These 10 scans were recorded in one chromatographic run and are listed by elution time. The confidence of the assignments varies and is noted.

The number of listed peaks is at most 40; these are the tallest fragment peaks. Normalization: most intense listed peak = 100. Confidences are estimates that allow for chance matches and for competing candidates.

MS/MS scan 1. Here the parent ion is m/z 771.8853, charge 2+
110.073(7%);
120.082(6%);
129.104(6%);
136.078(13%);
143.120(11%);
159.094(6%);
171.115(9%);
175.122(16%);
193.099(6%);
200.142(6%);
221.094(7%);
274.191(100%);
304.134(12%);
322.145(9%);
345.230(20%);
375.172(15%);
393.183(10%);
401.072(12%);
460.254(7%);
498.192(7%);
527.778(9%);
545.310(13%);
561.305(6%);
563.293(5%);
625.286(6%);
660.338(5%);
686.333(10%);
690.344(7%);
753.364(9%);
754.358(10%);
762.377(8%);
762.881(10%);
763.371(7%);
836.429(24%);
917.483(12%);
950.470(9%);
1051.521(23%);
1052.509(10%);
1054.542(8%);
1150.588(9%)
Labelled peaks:
- y7, 836.429
- y8 +N, 950.470
- y9 +T, 1051.521
- y10 +V, 1150.588
- b2 +GY, 221.094
- b3 +T, 322.145
- b4 +A, 393.183
- y1-H2O, 129.104
- b3-H2O, 304.134
- b4-H2O, 375.172
- a2, 193.099
- precursor-H2O++, 762.881
- precursor-NH3++, 763.371
- imm Y, 136.078
Assignment: GYTAVTNPTVNS[Formyl]YK (prob. 25%); GYTAVTNPT[Formyl]VNSYK (prob. 10%)
The doubt is over which residue is modified.

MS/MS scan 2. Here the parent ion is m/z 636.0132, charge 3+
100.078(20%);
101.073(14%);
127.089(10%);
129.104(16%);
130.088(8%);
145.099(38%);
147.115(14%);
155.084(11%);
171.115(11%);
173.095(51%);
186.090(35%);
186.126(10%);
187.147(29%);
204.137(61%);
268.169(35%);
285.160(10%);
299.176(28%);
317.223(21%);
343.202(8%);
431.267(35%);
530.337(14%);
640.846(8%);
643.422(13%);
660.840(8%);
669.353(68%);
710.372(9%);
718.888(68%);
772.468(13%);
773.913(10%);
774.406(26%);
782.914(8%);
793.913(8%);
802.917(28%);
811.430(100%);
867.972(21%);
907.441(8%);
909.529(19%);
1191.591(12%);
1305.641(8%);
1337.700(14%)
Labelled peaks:
- y1 +K, 147.115
- y3++ +AA, 145.099
- y5 +IQ, 530.337
- y6 +I, 643.422
- y7 +E, 772.468
- y1-H2O, 129.104
- y1-NH3, 130.088
- imm Q, 101.073
Assignment: GSGLINHPDTAAEIIQAAK (prob. 90%)

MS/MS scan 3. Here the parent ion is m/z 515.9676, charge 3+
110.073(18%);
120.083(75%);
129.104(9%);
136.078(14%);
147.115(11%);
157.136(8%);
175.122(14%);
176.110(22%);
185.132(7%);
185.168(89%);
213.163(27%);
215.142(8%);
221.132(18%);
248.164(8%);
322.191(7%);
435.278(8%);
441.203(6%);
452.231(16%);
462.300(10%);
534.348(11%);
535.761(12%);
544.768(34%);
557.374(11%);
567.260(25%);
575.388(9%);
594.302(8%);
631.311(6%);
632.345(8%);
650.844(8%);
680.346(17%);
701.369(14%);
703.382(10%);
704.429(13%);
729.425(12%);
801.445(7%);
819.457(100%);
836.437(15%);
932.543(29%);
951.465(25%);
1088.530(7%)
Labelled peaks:
- y1 +R, 175.122
- y6, 632.345
- y7 +A, 703.382
- b7, 729.425
Assignment: KGETSLLLATDVAAR selected as M+1 (prob. 65%)

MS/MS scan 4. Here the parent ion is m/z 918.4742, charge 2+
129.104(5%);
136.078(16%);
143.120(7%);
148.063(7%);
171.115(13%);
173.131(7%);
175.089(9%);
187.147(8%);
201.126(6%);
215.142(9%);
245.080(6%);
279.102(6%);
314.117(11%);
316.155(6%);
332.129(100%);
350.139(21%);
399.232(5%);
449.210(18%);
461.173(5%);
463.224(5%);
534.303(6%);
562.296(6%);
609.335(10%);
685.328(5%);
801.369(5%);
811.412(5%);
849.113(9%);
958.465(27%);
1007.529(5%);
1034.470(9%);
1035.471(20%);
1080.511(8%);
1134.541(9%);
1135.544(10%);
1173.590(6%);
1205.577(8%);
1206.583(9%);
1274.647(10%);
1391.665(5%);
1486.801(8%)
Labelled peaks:
- y1 +E, 148.063
- y2 +W[Oxidation], 350.139
- y8, 958.465
- y10 +SK, 1173.590
- y11 +T, 1274.647
- b2 +VA, 171.115
- b4 +YD, 449.210
- b5 +I, 562.296
- b14, 1486.801
- y2-H2O, 332.129
- y3-H2O, 461.173
- a2, 143.120
- a5, 534.303
- internal IT-CO, 187.147
- internal IT, 215.142
- internal YD, 279.102
- internal AYDI, 463.224
- internal PPATIE, 609.335
- imm Y, 136.078
Assignment: VAYDITSKPPATIEW[Oxidation]E (prob. 40%)

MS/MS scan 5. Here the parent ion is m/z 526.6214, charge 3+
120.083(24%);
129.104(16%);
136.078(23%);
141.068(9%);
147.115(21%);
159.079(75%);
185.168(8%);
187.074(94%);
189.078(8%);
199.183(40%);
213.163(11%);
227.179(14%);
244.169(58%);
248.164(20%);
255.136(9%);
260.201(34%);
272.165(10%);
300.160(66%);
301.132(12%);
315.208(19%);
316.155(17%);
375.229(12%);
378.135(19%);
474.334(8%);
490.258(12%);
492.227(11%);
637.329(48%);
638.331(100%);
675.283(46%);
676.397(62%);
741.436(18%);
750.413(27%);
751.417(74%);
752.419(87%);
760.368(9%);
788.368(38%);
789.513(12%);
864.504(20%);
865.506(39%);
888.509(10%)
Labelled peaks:
- y1 +K, 147.115
- y2 +T, 248.164
- y4 +LI, 474.334
- y6 +SD, 676.397
- b2 +HY, 301.132
- b6, 675.283
- b7 +L, 788.368
- y1-H2O, 129.104
- a7, 760.368
- imm Y, 136.078
Assignment: HYTTGDLISDLITK selected as M+1 (prob. 99%)

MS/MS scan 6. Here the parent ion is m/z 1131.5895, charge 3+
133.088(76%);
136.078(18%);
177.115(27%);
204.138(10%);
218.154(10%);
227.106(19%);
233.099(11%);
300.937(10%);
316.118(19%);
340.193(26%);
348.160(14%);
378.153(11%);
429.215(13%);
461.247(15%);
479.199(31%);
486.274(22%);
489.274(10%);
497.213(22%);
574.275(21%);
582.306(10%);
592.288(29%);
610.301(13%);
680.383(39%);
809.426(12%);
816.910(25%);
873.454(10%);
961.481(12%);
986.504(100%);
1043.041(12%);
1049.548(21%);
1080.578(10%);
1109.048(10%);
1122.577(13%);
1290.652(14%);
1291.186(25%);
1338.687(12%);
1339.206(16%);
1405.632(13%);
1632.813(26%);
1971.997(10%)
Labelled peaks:
- y5, 486.274
- y23++, 1049.548
- y28++, 1338.687
- b3 +N[Deamidated]AE, 316.118
- y21-H2O++, 961.481
Assignment: N[Deamidated]AELSAEGFNFIGTGVSGGEEGALKGPAIMPGGQK selected as M+1 (prob. 30%); NAELSAEGFNFIGTGVSGGEEGALKGPAIMPGGQK selected as M+2 (prob. 25%)
The extra dalton could be deamidation or an isotope peak.

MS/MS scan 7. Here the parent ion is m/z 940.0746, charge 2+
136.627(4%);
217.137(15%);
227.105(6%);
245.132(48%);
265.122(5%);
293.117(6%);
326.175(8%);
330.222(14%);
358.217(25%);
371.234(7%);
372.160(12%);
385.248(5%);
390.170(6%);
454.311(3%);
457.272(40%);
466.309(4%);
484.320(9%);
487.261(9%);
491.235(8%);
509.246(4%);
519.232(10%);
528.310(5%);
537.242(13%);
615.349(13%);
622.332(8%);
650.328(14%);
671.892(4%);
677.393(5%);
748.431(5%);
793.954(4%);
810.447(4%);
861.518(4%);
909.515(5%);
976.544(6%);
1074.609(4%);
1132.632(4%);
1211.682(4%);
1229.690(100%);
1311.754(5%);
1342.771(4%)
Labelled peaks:
- y13, 1311.754
- b5, 454.311
Assignment: AIGLVLPSLVGKLDGAAQR selected as M+1 (prob. 45%)

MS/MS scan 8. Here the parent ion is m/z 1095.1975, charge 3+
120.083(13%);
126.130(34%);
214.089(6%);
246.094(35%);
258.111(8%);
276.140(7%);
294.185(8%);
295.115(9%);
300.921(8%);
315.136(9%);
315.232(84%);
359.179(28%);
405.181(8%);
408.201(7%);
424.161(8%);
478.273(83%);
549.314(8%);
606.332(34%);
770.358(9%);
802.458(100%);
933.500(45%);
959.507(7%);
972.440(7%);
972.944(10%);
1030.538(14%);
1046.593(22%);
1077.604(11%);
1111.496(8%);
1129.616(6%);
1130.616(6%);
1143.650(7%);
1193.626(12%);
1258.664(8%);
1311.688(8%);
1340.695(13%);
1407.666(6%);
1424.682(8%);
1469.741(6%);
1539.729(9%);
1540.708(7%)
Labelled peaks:
- y2 +FK, 294.185
- y4 +PS, 478.273
- y5 +A, 549.314
- y6 +G, 606.332
- y8 +PV, 802.458
- y9 +M, 933.500
- y10 +I, 1046.593
- y11 +M[Oxidation], 1193.626
- y12 +F, 1340.695
- y13 +E, 1469.741
- b2 +MN, 246.094
- b3 +I, 359.179
- b14, 1424.682
- b15++ +D, 770.358
- b18++ +FQE, 972.440
- y11-CH4SO, 1129.616
- b14-NH3, 1407.666
- internal QE, 258.111
- internal FQ, 276.140
- internal FM[Oxidation], 295.115
- internal FQE, 405.181
- internal FM[Oxidation]I, 408.201
- internal EFM[Oxidation], 424.161
- imm F, 120.083
- b18++ isotope, 972.944
- y11-CH4SO isotope, 1130.616
Assignment: MNIINGGSHADNSIDFQEFM[Oxidation]IMPVGAPSFK (prob. 90%)

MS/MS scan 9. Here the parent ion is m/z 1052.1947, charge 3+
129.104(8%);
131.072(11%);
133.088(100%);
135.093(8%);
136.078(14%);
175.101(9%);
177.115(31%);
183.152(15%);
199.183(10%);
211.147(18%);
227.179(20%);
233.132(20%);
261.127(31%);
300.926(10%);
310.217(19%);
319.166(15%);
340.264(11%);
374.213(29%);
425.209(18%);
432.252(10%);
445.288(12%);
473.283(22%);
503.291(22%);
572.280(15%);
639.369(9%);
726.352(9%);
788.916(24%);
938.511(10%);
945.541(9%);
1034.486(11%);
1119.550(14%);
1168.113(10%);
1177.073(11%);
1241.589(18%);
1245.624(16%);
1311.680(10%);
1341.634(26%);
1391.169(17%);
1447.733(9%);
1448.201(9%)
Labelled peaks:
- y3 +GDK, 319.166
- y4 +L, 432.252
- y5 +A, 503.291
- y9, 945.541
- y12++ +GFK, 639.369
- y18++, 1034.486
- y20++ +GL, 1119.550
- y21++ +D, 1177.073
- y22++ +E, 1241.589
- y24++ +SI, 1341.634
- y25++ +V, 1391.169
- y26++ +I, 1447.733
- b2 +YP, 261.127
- b3 +I, 374.213
- b4 +V, 473.283
- y1-H2O, 129.104
- y14-H2O++, 788.916
- a2, 233.132
- a4, 445.288
- internal PI-CO, 183.152
- internal PI, 211.147
- internal PIV, 310.217
- imm Y, 136.078
Assignment: YPIVSIEDGLDENDW[Oxidation]DGFKELTVALGDK (prob. 35%)

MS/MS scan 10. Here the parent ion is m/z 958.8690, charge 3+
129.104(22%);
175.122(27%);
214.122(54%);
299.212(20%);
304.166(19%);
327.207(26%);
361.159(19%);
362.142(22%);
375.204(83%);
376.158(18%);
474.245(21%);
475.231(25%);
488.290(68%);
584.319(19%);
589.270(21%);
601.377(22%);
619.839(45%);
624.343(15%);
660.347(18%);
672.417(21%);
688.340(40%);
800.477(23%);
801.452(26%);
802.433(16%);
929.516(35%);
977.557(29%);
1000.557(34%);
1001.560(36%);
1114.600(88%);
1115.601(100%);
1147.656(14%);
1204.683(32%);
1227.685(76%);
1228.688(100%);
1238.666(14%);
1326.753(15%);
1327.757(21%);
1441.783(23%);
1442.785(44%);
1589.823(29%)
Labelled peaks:
- y9, 977.557
- y11 +GL, 1147.656
- y12 +G, 1204.683
- b10++, 584.319
- b11 +A, 1238.666
- b11++, 619.839
- a1, 129.104
Assignment: [Carbamidomethyl]-VSDVKPGQWLAIYGVGGLGNLALQYAK (prob. 30%)

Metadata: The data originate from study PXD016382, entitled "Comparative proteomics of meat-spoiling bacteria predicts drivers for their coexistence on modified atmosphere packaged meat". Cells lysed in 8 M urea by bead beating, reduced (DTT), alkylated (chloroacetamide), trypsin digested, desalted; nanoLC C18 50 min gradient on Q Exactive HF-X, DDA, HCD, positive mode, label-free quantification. The sample: material: bacterial cells; medium: meat simulation medium; time: exponential growth phase. The peptides come from proteins digested with trypsin. How were the spectra acquired? On Q Exactive HF-X, using HCD.